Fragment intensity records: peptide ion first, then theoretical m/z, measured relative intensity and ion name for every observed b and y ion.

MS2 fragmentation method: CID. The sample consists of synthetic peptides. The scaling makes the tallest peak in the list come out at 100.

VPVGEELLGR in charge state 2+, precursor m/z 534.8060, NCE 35
197.128|7 [b2]
232.140|4 [y2]
296.197|3 [b3]
345.224|4 [y3]
353.218|1 [b4]
436.745|4 [y8^2]
458.309|5 [y4]
482.261|2 [b5]
485.272|100 [y9^2]
587.351|6 [y5]
611.304|2 [b6]
716.394|4 [y6]
773.415|28 [y7]
837.472|2 [b8]
872.484|17 [y8]
969.536|3 [y9]

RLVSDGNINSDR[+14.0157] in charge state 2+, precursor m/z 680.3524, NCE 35
270.192|1 [b2]
304.162|1 [y2]
369.261|2 [b3]
391.194|2 [y3]
428.238|1 [b8^2]
456.293|4 [b4]
505.237|3 [y4]
528.775|4 [b10^2]
571.320|99 [b5]
602.302|2 [y11^2]
618.321|4 [y5]
628.341|3 [b6]
732.363|1 [y6]
742.384|7 [b7]
789.385|100 [y7]
855.468|7 [b8]
904.412|3 [y8]
969.511|7 [b9]
991.444|6 [y9]
1056.543|2 [b10]
1090.512|5 [y10]
1171.570|56 [b11]
1203.596|6 [y11]

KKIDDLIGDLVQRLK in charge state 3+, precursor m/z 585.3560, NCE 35
257.197|2 [b2]
260.197|1 [y2]
322.216|3 [y5^2]
357.213|2 [b6^2]
370.281|2 [b3]
378.758|23 [y6^2]
413.755|1 [b7^2]
416.298|7 [y3]
436.272|3 [y7^2]
464.782|7 [y8^2]
485.308|6 [b4]
499.779|6 [b9^2]
521.324|5 [y9^2]
544.357|26 [y4]
556.322|6 [b10^2]
577.866|12 [y10^2]
600.335|6 [b5]
605.856|2 [b11^2]
635.380|15 [y11^2]
643.425|19 [y5]
669.885|2 [b12^2]
692.893|14 [y12^2]
713.419|7 [b6]
747.936|8 [b13^2]
749.435|73 [y13^2]
756.509|11 [y6]
804.478|33 [b14^2]
813.483|100 [y14^2]
826.503|6 [b7]
871.536|5 [y7]
883.525|2 [b8]
928.557|16 [y8]
998.552|11 [b9]
1041.641|2 [y9]
1111.636|2 [b10]
1154.726|1 [y10]

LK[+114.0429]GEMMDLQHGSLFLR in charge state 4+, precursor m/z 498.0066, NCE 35
271.650|2 [b4^2]
288.203|2 [y2]
337.171|5 [b5^2]
356.229|5 [b2]
357.542|3 [y9^3]
395.884|12 [y10^3]
402.691|19 [b6^2]
415.238|4 [y7^2]
435.271|5 [y3]
439.564|26 [y11^3]
452.213|1 [b11^3]
460.204|16 [b7^2]
479.267|28 [y8^2]
481.224|5 [b12^3]
483.244|9 [y12^3]
516.746|2 [b8^2]
535.809|27 [y9^2]
542.293|7 [b4]
545.266|3 [y14^3]
548.355|2 [y4]
593.322|100 [y10^2]
625.978|6 [y15^3]
635.388|1 [y5]
658.843|27 [y11^2]
673.334|27 [b5]
692.409|1 [y6]
721.332|3 [b12^2]
724.363|6 [y12^2]
777.874|2 [b13^2]
804.374|3 [b6]
919.401|2 [b7]

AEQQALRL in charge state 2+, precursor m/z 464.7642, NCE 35
201.087|12 [b2]
236.666|2 [y4^2]
288.203|41 [y2]
300.695|2 [y5^2]
329.146|10 [b3]
364.724|54 [y6^2]
399.217|100 [b7^2]
401.287|24 [y3]
429.246|11 [y7^2]
457.204|6 [b4]
472.324|22 [y4]
528.241|12 [b5]
600.383|25 [y5]
641.325|21 [b6]
728.441|22 [y6]
797.426|6 [b7]

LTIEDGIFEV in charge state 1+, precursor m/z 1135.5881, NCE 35
394.197|5 [y3]
457.266|2 [b4]
507.281|1 [y4]
564.303|5 [y5]
572.293|7 [b5]
629.314|15 [b6]
679.330|17 [y6]
742.398|49 [b7]
808.372|12 [y7]
889.467|43 [b8]
921.456|10 [y8]
1018.509|100 [b9]

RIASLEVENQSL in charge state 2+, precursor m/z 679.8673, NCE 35
219.134|4 [y2]
270.192|2 [b2]
341.230|5 [b3]
347.193|3 [y3]
428.262|4 [b4]
449.753|2 [b8^2]
461.235|10 [y4]
506.775|5 [b9^2]
541.346|15 [b5]
570.804|43 [b10^2]
590.278|14 [y5]
614.320|100 [b11^2]
670.388|27 [b6]
689.346|6 [y6]
769.457|48 [b7]
818.389|8 [y7]
898.499|36 [b8]
931.473|3 [y8]
1012.542|12 [b9]
1018.505|6 [y9]
1089.542|3 [y10]
1140.601|20 [b10]

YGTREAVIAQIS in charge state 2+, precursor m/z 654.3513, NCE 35
219.134|3 [y2]
322.140|2 [b3]
347.193|4 [y3]
418.230|7 [y4]
445.740|3 [b8^2]
478.241|1 [b4]
481.259|8 [b9^2]
531.314|13 [y5]
545.288|66 [b10^2]
601.830|100 [b11^2]
607.283|2 [b5]
630.382|2 [y6]
678.321|3 [b6]
777.389|17 [b7]
890.473|33 [b8]
961.510|15 [b9]
986.563|1 [y9]
1087.611|1 [y10]
1089.569|26 [b10]

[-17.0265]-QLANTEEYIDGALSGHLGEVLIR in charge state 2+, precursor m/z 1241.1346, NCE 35
401.287|3 [y3]
410.203|4 [b4]
500.355|10 [y4]
511.251|16 [b5]
597.354|2 [y11^2]
629.398|4 [y5]
632.872|2 [y12^2]
640.294|6 [b6]
661.383|7 [y13^2]
686.420|30 [y6]
718.896|2 [y14^2]
769.336|25 [b7]
775.438|2 [y15^2]
799.504|25 [y7]
841.886|2 [b16^2]
856.970|9 [y16^2]
898.429|3 [b17^2]
921.491|8 [y17^2]
932.400|25 [b8]
936.562|21 [y8]
986.013|4 [y18^2]
991.461|2 [b19^2]
993.584|44 [y9]
1036.537|8 [y19^2]
1040.995|2 [b20^2]
1045.484|12 [b9]
1080.616|64 [y10]
1093.558|8 [y20^2]
1097.537|8 [b21^2]
1129.077|6 [y21^2]
1154.079|1 [b22^2]
1160.511|3 [b10]
1185.619|7 [y22^2]
1193.700|44 [y11]
1217.532|6 [b11]
1264.737|10 [y12]
1288.569|7 [b12]
1321.759|100 [y13]
1401.653|2 [b13]
1436.786|54 [y14]
1488.685|1 [b14]
1549.870|21 [y15]
1682.766|10 [b16]
1712.933|13 [y16]
1795.850|12 [b17]
1841.976|4 [y17]
1852.871|4 [b18]
1971.018|1 [y18]
1981.914|5 [b19]

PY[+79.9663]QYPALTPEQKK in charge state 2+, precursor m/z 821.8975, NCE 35
275.208|1 [y2]
341.090|12 [b2]
403.266|5 [y3]
469.148|31 [b3]
532.309|1 [y4]
587.827|2 [y10^2]
629.362|62 [y5]
632.212|56 [b4]
651.856|1 [y11^2]
729.264|5 [b5]
730.409|43 [y6]
748.845|3 [b12^2]
773.371|87 [y12^2]
800.302|10 [b6]
843.493|8 [y7]
913.386|26 [b7]
914.531|12 [y8]
1011.583|100 [y9]
1014.433|22 [b8]
1174.647|20 [y10]
1240.529|6 [b10]
1302.705|5 [y11]
1368.587|3 [b11]
1496.682|4 [b12]

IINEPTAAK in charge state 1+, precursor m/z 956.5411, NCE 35
289.187|1 [y3]
341.218|16 [b3]
390.235|2 [y4]
470.261|11 [b4]
487.287|100 [y5]
567.314|22 [b5]
616.330|10 [y6]
668.361|3 [b6]
730.373|41 [y7]
739.398|20 [b7]
810.436|33 [b8]
843.457|6 [y8]

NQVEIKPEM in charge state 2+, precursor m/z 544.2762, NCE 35
243.109|40 [b2]
342.177|31 [b3]
356.703|4 [b6^2]
376.154|16 [y3]
423.225|1 [y7^2]
469.751|4 [b8^2]
471.220|18 [b4]
487.255|7 [y8^2]
504.249|35 [y4]
584.304|20 [b5]
617.333|25 [y5]
712.399|7 [b6]
746.375|68 [y6]
809.452|3 [b7]
845.444|100 [y7]
938.494|7 [b8]

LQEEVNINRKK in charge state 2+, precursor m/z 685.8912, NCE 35
242.150|36 [b2]
275.208|10 [y2]
371.193|27 [b3]
386.743|10 [y6^2]
431.309|19 [y3]
436.277|12 [y7^2]
500.235|27 [b4]
500.799|20 [y8^2]
545.352|54 [y4]
548.791|7 [b9^2]
565.320|76 [y9^2]
599.304|17 [b5]
612.838|39 [b10^2]
629.349|29 [y10^2]
658.436|39 [y5]
713.346|7 [b6]
772.479|100 [y6]
826.430|14 [b7]
871.547|64 [y7]
940.473|3 [b8]
1000.590|39 [y8]
1096.575|29 [b9]
1129.632|71 [y9]
1224.670|41 [b10]